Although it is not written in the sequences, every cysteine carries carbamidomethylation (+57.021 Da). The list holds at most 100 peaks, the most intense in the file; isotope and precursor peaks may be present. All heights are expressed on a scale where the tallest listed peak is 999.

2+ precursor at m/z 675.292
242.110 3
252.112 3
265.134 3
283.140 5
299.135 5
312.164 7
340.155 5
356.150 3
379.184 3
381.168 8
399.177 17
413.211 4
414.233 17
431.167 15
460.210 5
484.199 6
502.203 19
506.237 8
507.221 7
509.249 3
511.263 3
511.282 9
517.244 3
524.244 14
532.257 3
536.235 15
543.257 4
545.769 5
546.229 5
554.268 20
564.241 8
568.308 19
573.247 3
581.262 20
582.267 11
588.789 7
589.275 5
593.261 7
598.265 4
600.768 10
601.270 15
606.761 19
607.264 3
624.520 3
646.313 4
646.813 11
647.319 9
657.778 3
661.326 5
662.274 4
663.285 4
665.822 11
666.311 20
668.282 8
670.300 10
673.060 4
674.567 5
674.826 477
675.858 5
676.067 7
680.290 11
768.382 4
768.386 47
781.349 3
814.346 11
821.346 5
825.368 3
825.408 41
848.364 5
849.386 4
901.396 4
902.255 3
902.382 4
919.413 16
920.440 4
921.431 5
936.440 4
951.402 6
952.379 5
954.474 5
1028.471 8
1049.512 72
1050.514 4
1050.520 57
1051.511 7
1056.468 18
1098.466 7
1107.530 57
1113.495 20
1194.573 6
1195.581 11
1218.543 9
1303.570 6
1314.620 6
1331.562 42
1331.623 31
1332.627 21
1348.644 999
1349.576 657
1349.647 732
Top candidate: HNFHGSPAAHGSM
Estimated confidence: 90%
PTMs: none; Chemical formula: C57H80N20O17S; Cleavages seen: 12 of 12; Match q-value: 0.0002; From protein: Large ribosomal subunit protein uL3 (rplC, B2UMU0); Position in protein: 128-140; Precursor neutral mass: 1348.569 Da; Peptide ends: one end was not made by the enzyme
Peak assignments: y4 431.167; y5 502.203; y6 573.247; y7 670.300; y9 814.346; y10 951.402; y11 1098.466; y12++ 606.761; b2 252.112; b3 399.177; b4 536.235; b5 593.261; b6 680.290; b8 848.364; b9 919.413; b9++ 460.210; b10 1056.468; b11 1113.495; b12++ 600.768; y5-H2O 484.199; b3-H2O 381.168; b6-H2O 662.274; b9-H2O 901.396; b9-NH3 902.382; a10 1028.471; precursor 1349.576; b12++ M+1 601.270; y12++ M+1 607.264

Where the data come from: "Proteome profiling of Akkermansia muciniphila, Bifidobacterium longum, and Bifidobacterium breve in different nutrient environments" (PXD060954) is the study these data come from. Organism of origin: Akkermansia muciniphila ATCC BAA-835. Experimental condition: strain: ATCC BAA-835; treatment: monoculture; medium: BHI base medium; material: cell pellet; time: 24 h. Proteins were proteolysed with trypsin. Data acquired on timsTOF Pro.